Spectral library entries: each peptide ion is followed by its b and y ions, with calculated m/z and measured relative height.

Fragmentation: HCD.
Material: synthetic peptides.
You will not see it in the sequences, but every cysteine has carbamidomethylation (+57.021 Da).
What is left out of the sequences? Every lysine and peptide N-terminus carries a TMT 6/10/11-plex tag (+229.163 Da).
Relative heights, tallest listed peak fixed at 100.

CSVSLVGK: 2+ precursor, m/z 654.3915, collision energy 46
376.276	32	y1
390.201	74	b1
433.297	69	y2
477.233	89	b2
532.366	39	y3
576.301	48	b3
645.450	11	y4
663.333	100	b4
732.482	22	y5
776.417	34	b5
875.486	11	b6
918.582	5	y7

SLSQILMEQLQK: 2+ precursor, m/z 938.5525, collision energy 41
317.202	61	b1
376.276	45	y1
430.286	32	b2
504.334	33	y2
517.318	41	b3
645.377	100	b4
745.477	14	y4
758.461	63	b5
871.545	46	b6
874.520	13	y5
1002.586	17	b7
1005.560	14	y6
1118.644	13	y7
1131.628	16	b8
1231.728	6	y8
1259.687	9	b9
1359.787	2	y9
1372.771	2	b10
1446.819	2	y10
1500.829	1	b11

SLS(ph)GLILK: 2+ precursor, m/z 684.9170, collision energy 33
317.202	53	b1
376.276	100	y1
430.286	50	b2
489.360	81	y2
597.285	4	b3
602.444	50	y3
715.528	11	y4
767.390	13	b5
772.549	78	y5
880.474	15	b6
939.548	5	y6
993.558	8	b7

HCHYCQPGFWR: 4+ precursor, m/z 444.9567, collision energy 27
175.119	22	y1
184.118	2	b1^2+
254.637	12	y3^2+
276.466	2	b4^3+
329.809	8	b5^3+
331.674	56	y5^2+
332.663	32	b3^2+
361.198	86	y2
367.229	6	b1
372.495	11	b6^3+
414.195	38	b4^2+
494.210	77	b5^2+
508.267	96	y3
527.260	6	b2
558.239	100	b6^2+
565.288	91	y4
635.276	15	b8^2+
662.341	64	y5
664.319	20	b3
827.382	8	b4
987.413	2	b5

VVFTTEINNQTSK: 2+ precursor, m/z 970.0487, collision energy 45
329.239	100	b1
376.276	14	y1
428.307	52	b2
463.308	13	y2
564.355	8	y3
575.375	22	b3
676.423	12	b4
692.414	2	y4
777.471	5	b5
806.457	2	y5
906.513	7	b6
920.500	1	y6

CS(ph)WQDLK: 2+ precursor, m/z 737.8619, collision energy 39
376.276	64	y1
390.201	49	b1
489.360	100	y2
604.387	23	y3
732.445	15	y4
871.337	3	b4
918.525	15	y5
986.364	3	b5

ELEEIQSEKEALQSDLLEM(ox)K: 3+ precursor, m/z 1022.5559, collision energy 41
359.213	100	b1
376.276	57	y1
472.297	38	b2
523.311	7	y2
601.339	57	b3
652.354	5	y3
730.382	88	b4
772.932	13	b9^2+
837.454	38	b10^2+
843.466	31	b5
872.972	27	b11^2+
878.522	3	y5
929.514	18	b12^2+
971.525	25	b6
993.549	10	y6
1058.557	6	b7
1094.573	27	b15^2+
1151.115	4	b16^2+
1187.599	9	b8

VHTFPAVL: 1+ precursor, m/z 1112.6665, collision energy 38
231.170	4	y2
329.239	100	b1
399.260	7	y4
466.298	93	b2
546.329	3	y5
567.345	66	b3
714.414	23	b4
811.466	4	b5
882.503	8	b6

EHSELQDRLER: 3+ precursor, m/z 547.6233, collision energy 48
175.119	100	y1
248.639	52	b2^2+
287.177	24	y4^2+
292.156	35	b3^2+
304.162	13	y2
344.690	3	y5^2+
356.677	16	b4^2+
359.213	76	b1
408.720	1	y6^2+
413.219	4	b5^2+
417.246	34	y3
465.262	12	y7^2+
496.272	50	b2
573.299	5	y9^2+
583.304	21	b3
612.812	3	b8^2+
641.829	8	y10^2+
712.346	23	b4
825.430	5	b5
953.489	2	b6
1068.516	2	b7

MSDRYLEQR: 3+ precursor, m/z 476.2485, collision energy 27
175.119	11	y1
303.178	57	y2
354.687	2	y5^2+
360.189	22	b4^2+
432.220	9	y3
432.738	51	y6^2+
441.721	4	b5^2+
448.243	2	b2
498.263	16	b6^2+
545.304	7	y4
562.784	100	b7^2+
563.270	71	b3
626.813	20	b8^2+
708.367	13	y5

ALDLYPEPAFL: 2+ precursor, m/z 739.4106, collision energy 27
132.102	1	y1
279.170	54	y2
301.207	2	b1
350.207	2	y3
414.291	2	b2
447.260	83	y4
529.318	12	b3
642.402	22	b4
673.356	18	y6
805.466	100	b5
836.419	1	y7
902.518	2	b6
1031.561	70	b7
1199.651	18	b9

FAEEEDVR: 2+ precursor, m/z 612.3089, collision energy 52
175.119	79	y1
274.187	100	y2
377.239	20	b1
389.214	2	y3
448.276	15	b2
577.318	16	b3
706.361	7	b4
835.404	2	b5
950.430	2	b6

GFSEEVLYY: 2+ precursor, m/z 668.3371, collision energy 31
182.081	6	y1
345.145	17	y2
434.260	2	b2
521.292	3	b3
650.335	10	b4
779.377	74	b5
878.446	100	b6
991.530	66	b7
1154.593	2	b8

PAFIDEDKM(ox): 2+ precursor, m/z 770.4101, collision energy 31
166.053	27	y1
327.223	6	b1
398.260	59	b2
523.311	74	y2
545.328	64	b3
638.338	10	y3
658.413	33	b4
687.887	90	b8^2+
767.381	41	y4
773.440	99	b5
882.408	22	y5
902.482	18	b6
995.492	8	y6
1017.509	100	b7
1142.560	14	y7